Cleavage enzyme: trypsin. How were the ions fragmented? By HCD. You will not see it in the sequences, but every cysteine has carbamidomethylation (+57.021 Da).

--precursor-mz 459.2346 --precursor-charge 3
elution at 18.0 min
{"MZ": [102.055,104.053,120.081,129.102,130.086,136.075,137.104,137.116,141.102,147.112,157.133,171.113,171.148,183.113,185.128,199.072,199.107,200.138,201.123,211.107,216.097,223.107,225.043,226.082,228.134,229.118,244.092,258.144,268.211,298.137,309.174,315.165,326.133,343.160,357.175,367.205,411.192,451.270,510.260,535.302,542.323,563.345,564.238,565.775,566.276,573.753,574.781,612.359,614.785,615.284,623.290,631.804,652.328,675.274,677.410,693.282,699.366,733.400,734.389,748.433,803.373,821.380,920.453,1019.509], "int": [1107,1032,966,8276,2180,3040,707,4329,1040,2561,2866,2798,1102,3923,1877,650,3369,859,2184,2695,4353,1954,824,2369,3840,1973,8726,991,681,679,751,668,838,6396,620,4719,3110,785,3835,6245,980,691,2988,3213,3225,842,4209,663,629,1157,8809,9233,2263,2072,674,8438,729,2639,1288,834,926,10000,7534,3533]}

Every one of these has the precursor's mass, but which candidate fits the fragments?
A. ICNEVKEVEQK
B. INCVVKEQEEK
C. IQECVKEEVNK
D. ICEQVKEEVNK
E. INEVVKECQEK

E
Ion matches (b and y): 3 for A, 5 for B, 3 for C, 3 for D and 13 for E.

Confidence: 99%
Marked peaks:
- y1, 147.112
- y4, 564.238
- y5, 693.282
- y6, 821.380
- y6 2+, 411.192
- y7, 920.453
- y8, 1019.509
- y8 2+, 510.260
- y9 2+, 574.781
- y10 2+, 631.804
- b2, 228.134
- b3, 357.175
- b10 2+, 615.284
- y1-H2O, 129.102
- y1-NH3, 130.086
- y2-H2O, 258.144
- y5-H2O, 675.274
- y6-H2O, 803.373
- y9-H2O 2+, 565.775
- y9-NH3 2+, 566.276
- y10-NH3 2+, 623.290
- b2-NH3, 211.107
- a2, 200.138
- internal EV-CO, 201.123
- internal NE-CO, 216.097
- internal NE-H2O, 226.082
- internal EV, 229.118
- internal NE, 244.092
- internal NEV, 343.160
- immonium E, 102.055